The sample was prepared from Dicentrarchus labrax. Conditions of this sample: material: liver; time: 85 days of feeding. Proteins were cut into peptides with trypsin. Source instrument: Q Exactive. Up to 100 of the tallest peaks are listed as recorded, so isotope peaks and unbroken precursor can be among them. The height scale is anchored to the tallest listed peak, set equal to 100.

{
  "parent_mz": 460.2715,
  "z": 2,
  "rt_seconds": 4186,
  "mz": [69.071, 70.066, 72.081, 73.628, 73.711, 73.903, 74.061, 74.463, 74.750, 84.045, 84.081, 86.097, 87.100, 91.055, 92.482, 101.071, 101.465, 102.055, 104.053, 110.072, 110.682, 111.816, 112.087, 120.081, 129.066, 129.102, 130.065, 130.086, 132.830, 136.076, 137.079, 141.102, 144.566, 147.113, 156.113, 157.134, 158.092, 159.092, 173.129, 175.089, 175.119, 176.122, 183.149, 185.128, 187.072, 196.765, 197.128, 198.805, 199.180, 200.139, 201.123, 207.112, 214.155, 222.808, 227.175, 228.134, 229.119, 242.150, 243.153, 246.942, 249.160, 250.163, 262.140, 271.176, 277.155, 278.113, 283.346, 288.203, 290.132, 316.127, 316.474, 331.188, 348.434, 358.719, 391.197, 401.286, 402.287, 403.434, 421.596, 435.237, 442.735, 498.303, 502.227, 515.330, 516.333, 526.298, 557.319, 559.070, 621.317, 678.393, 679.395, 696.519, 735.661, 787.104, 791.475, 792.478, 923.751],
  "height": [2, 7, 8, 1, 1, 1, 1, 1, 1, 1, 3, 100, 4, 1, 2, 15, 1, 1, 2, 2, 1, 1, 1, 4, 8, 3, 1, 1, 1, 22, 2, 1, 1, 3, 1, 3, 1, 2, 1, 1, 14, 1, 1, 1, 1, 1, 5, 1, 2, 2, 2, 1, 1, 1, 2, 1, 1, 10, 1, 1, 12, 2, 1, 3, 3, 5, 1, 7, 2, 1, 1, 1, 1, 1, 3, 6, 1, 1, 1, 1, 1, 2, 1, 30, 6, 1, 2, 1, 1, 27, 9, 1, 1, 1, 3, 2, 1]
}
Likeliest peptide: GALYNIIR
Est. probability: 0.99
PTMs: none
Molecular formula: C42H70N12O11
Calculated mass: 918.5287 Da
Intensity explained: 78%
Cleavages seen: 6 of 7
Neutral mass: 918.528 Da
Identified fragments: 86.097 (imm(L/I)), 515.330 (y4), 678.393 (y5), 136.076 (imm(Y)), 101.071 (a2), 175.119 (y1), 249.160 (internal LY-CO), 242.150 (b3), 679.395 (y5 13C), 129.066 (b2), 288.203 (y2), 516.333 (y4 13C), 401.286 (y3), 278.113 (internal YN), 87.100 (imm(L/I) 13C), 391.197 (internal LYN), 791.475 (y6), 271.176 (y2-NH3), 277.155 (internal LY), 157.134 (internal AL-CO), 250.163 (internal LY-CO 13C), 137.079 (imm(Y) 13C), 498.303 (y4-NH3), 200.139 (internal NI-CO), 199.180 (internal II-CO), 792.478 (y6 13C), 227.175 (internal II), 228.134 (internal NI), 243.153 (b3 13C), 402.287 (y3 13C), 185.128 (internal AL), 158.092 (y1-NH3), 502.227 (b5-NH3), 331.188 (y5-NH3^2+), 112.087 (imm(R-NH3)), 214.155 (a3), 176.122 (y1 13C)